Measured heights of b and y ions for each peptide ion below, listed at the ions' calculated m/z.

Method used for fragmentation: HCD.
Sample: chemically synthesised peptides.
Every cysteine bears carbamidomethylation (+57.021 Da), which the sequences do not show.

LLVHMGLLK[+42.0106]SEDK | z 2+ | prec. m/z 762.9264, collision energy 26
600.308 <1.000> [y10++] 931.509 <0.810> [y8] 649.842 <0.690> [y11++] 1062.550 <0.670> [y9] 1199.609 <0.510> [y10]
227.175 <0.430> [b2] 594.343 <0.410> [b5] 463.303 <0.320> [b4] 478.214 <0.260> [y4] 761.404 <0.200> [y6]
262.140 <0.190> [y2] 147.113 <0.090> [y1] 764.449 <0.090> [b7] 874.488 <0.090> [y7] 1298.677 <0.090> [y11]
648.320 <0.080> [y5] 706.384 <0.080> [y12++] 877.533 <0.080> [b8] 1047.638 <0.070> [b9] 1263.713 <0.070> [b11]
1378.740 <0.070> [b12]

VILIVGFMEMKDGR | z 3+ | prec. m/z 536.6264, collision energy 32
585.276 <1.000> [y10++] 213.160 <0.670> [b2] 1070.476 <0.540> [y9] 535.742 <0.490> [y9++] 641.818 <0.390> [y11++]
698.360 <0.390> [y12++] 232.140 <0.350> [y2] 1169.544 <0.330> [y10] 866.386 <0.280> [y7] 735.345 <0.240> [y6]
326.244 <0.230> [b3] 1013.454 <0.150> [y8] 606.303 <0.140> [y5] 507.231 <0.120> [y8++] 433.697 <0.090> [y7++]
175.119 <0.080> [y1] 347.167 <0.070> [y3] 475.262 <0.070> [y4] 754.902 <0.030> [y13++] 439.328 <0.020> [b4]

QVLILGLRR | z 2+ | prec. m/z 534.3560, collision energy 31
175.119 <1.000> [y1] 228.134 <0.730> [b2] 840.578 <0.680> [y7] 341.218 <0.500> [b3] 614.410 <0.490> [y5]
893.593 <0.490> [b8] 501.326 <0.460> [y4] 727.494 <0.400> [y6] 420.793 <0.360> [y7++] 454.302 <0.180> [b4]
470.327 <0.170> [y8++] 444.304 <0.090> [y3] 447.300 <0.060> [b8++] 307.708 <0.040> [y5++] 331.220 <0.040> [y2]
364.250 <0.030> [y6++]

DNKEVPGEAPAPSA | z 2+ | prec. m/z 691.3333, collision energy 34
274.140 <1.000> [y3] 586.283 <0.190> [b5] 442.230 <0.180> [y5] 487.215 <0.160> [b4] 796.384 <0.140> [y9]
177.087 <0.070> [y2] 358.172 <0.060> [b3] 513.267 <0.060> [y6] 940.437 <0.060> [b9] 345.177 <0.050> [y4]
1108.527 <0.040> [b11] 869.400 <0.030> [b8] 230.077 <0.020> [b2] 435.204 <0.010> [b8++] 683.336 <0.010> [b6]

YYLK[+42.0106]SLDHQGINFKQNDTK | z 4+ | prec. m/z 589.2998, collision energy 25
676.688 <1.000> [y17+++] 638.994 <0.250> [y16+++] 731.043 <0.230> [y18+++] 248.160 <0.210> [y2] 327.134 <0.190> [b2]
872.934 <0.130> [y15++] 703.013 <0.090> [b17+++] 582.292 <0.080> [y15+++] 147.113 <0.030> [y1] 957.987 <0.030> [y16++]
440.218 <0.020> [b3] 477.244 <0.020> [y12+++] 605.289 <0.020> [y5] 697.356 <0.020> [b5] 715.363 <0.020> [y12++]
733.384 <0.020> [y6] 772.876 <0.020> [y13++] 811.404 <0.020> [b13++] 829.418 <0.020> [y14++]

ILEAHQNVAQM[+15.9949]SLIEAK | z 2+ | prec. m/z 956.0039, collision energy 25
218.150 <1.000> [y2] 347.193 <1.000> [y3] 564.314 <1.000> [b5] 692.373 <1.000> [b6] 742.880 <1.000> [y13++]
778.398 <1.000> [y14++] 905.484 <1.000> [b8] 842.920 <0.500> [y15++] 1006.524 <0.500> [y9] 1219.635 <0.500> [y11]
1347.694 <0.500> [y12]

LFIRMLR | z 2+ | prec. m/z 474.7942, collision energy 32
175.119 <1.000> [y1] 261.160 <0.594> [b2] 774.469 <0.453> [b6] 419.243 <0.312> [y3] 418.252 <0.266> [y6++]
661.385 <0.234> [b5] 530.345 <0.172> [b4] 344.718 <0.156> [y5++] 288.203 <0.078> [y2] 688.429 <0.078> [y5]
575.345 <0.047> [y4] 288.176 <0.031> [y4++]

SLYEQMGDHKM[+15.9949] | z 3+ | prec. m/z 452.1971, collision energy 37
166.053 <1.000> [y1] 294.148 <1.000> [y2] 603.255 <0.979> [y5] 431.207 <0.958> [y3] 734.296 <0.750> [y6]
201.123 <0.562> [b2] 862.355 <0.167> [y7] 546.234 <0.146> [y4] 991.397 <0.125> [y8] 302.131 <0.104> [y5++]
367.652 <0.083> [y6++] 431.681 <0.042> [y7++]